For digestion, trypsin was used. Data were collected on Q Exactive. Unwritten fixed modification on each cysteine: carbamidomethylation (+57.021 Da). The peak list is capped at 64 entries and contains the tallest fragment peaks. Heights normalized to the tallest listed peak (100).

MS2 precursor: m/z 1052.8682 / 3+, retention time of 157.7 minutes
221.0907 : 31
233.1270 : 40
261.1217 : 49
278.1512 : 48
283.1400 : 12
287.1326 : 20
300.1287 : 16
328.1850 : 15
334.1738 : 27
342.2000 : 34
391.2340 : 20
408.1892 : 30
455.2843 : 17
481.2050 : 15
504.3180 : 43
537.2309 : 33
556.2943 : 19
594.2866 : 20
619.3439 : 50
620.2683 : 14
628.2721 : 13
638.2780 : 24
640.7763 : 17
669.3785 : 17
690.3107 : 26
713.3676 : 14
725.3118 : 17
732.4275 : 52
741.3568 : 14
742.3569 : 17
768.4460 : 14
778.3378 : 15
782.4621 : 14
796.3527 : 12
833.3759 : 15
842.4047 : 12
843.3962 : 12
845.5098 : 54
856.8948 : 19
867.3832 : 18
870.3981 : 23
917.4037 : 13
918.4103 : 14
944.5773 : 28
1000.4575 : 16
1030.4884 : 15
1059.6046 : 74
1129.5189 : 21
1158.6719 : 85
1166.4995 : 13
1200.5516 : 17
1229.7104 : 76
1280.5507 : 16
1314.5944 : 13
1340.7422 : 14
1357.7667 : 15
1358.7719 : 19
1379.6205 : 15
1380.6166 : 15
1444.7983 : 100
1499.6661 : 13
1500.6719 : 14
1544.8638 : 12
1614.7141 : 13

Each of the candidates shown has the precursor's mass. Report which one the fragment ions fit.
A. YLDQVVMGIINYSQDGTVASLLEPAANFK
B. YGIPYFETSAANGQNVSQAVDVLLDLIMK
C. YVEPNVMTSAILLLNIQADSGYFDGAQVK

Option B.

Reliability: high
Interpreted peaks: 221.0907 [b2] | 261.1217 [y2-NH3] | 278.1512 [y2] | 287.1326 [internal-SQA] | 300.1287 [internal-NGQ] | 328.1850 [internal-DVL] | 334.1738 [b3] | 342.2000 [internal-LLD] | 391.2340 [y3] | 408.1892 [internal-PYF] | 455.2843 [internal-LLDL] | 504.3180 [y4] | 537.2309 [internal-PYFE] | 594.2866 [b5] | 619.3439 [y5] | 638.2780 [internal-PYFET] | 725.3118 [internal-PYFETS] | 732.4275 [y6] | 741.3568 [b6] | 842.4047 [a7] | 845.5098 [y7] | 870.3981 [b7] | 944.5773 [y8] | 1059.6046 [y9] | 1129.5189 [b10] | 1158.6719 [y10] | 1200.5516 [b11] | 1229.7104 [y11] | 1314.5944 [b12] | 1340.7422 [y12-NH3] | 1357.7667 [y12] | 1358.7719 [y12+i] | 1444.7983 [y13] | 1499.6661 [b14] | 1500.6719 [b14+i]